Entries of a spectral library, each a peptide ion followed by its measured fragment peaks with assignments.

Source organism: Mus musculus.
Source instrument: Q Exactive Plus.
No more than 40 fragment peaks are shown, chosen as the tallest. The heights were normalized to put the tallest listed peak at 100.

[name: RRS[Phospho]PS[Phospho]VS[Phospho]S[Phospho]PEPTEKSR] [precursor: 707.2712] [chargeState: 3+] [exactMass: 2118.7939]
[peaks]
175.12=8 (y1)
227.10=7 (PE internal)
301.13=6
313.21=6 (b2)
323.64=14 (b5-H3PO4++)
333.19=6
359.20=16 (y6++)
373.18=43 (b6-H3PO4++)
382.23=21 (b3-H3PO4)
390.25=7 (y3)
407.69=7
442.20=25
451.20=7
456.68=5 (b7-H3PO4++)
472.24=16 (y8++)
491.19=21
532.75=8
541.26=5
555.25=8
576.63=20
582.64=19
603.29=11
604.23=14
609.29=84
615.30=29
635.95=14
641.95=100
647.96=14
653.22=7 (b10-H3PO4++)
674.61=37 (precursor-H3PO4+++)
699.37=5 (y6-H2O)
717.39=71 (y6)
722.82=6
745.35=8 (b6-H3PO4)
883.39=6
943.48=43 (y8)
981.37=12
1012.50=7 (y9-H3PO4)
1064.49=8
1081.52=13
Reliability: 99%

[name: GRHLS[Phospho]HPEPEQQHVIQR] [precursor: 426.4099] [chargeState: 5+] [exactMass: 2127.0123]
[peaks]
159.09=11
175.12=32 (y1)
179.09=19
199.11=60 (PE-CO internal)
227.10=49 (PE internal)
290.16=16
303.18=17 (y2)
321.68=100
322.81=60
332.15=17 (b8+++)
335.68=82 (b6-H3PO4++)
351.19=13 (b3)
355.16=14 (PEQ internal)
370.67=11
378.87=26 (y9+++)
384.67=13 (b6++)
416.26=60 (y3)
420.20=11
434.73=13
436.74=20
437.24=34
445.75=12
446.24=20
448.73=29 (b8-H3PO4++)
464.27=23 (b4)
481.30=19
497.71=11 (b8++)
510.27=16 (y8-H2O++)
515.33=45 (y4)
519.28=13 (y8++)
530.28=23
533.29=46 (b5-H3PO4)
549.79=11
558.79=26
567.80=87 (y9++)
574.82=13
652.39=40 (y5)
670.35=26 (b6-H3PO4)
780.45=18 (y6)
908.50=12 (y7)
Reliability: 99%